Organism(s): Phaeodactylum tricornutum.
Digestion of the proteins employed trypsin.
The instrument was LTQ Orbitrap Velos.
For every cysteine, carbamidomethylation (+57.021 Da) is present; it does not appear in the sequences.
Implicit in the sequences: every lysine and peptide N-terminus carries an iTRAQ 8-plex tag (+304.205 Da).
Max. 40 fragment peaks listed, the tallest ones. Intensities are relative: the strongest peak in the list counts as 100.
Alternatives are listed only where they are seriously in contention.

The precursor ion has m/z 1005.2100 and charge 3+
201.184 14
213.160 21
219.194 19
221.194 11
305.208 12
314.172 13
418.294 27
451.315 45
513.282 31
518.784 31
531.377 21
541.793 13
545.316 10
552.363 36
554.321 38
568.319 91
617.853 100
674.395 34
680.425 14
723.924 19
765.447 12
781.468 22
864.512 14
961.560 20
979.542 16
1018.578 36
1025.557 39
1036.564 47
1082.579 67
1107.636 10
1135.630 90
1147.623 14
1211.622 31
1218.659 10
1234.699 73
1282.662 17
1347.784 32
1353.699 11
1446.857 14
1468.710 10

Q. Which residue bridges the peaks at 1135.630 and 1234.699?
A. Gap: 99.069 | Match: valine (V) | Residue mass: 99.068

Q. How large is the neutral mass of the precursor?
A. Computed: 3012.608 Da. Method: (m/z − 1.00728) × 3.

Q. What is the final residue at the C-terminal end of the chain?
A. It is lysine (K).

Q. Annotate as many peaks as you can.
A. 451.315 (y1+ +K), 552.363 (y2+ +T), 680.425 (y3+ +Q), 781.468 (y4+ +T), 1025.557 (y6+ +PM(+15.99)), 513.282 (y6++), 1082.579 (y7+ +G), 541.793 (y7++), 1211.622 (y8+ +E), 1282.662 (y9+ +A), 1353.699 (y10+ +A), 1468.710 (y11+ +D), 418.294 (b1+ +I), 531.377 (b2+ +L), 765.447 (b4+ +SM(+15.99)), 864.512 (b5+ +V), 979.542 (b6+ +D), 1036.564 (b7+ +G), 1135.630 (b8+ +V), 1234.699 (b9+ +V), 1347.784 (b10+ +L), 1446.857 (b11+ +V), 961.560 (y6-CH4SO+), 1018.578 (y7-CH4SO+), 1147.623 (y8-CH4SO+), 1218.659 (y9-CH4SO+), 1107.636 (a8+), 213.160 (internal VL), 314.172 (internal VVD)

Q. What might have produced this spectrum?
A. ILSM(+15.99)VDGVVLVVDAAEGPM(+15.99)TQTK (99%)

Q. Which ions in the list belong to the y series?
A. y1, y2, y3, y4, y6, y7, y8, y9, y10 and y11.

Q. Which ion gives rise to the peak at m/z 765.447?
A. You are looking at b4+ at m/z 765.447, which corresponds to the first 4 residues (ILSM), charge 1+.

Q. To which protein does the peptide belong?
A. Tr-type G domain-containing protein (PTTT1_LOCUS16982, A0A8J9S732), residues 80 to 102.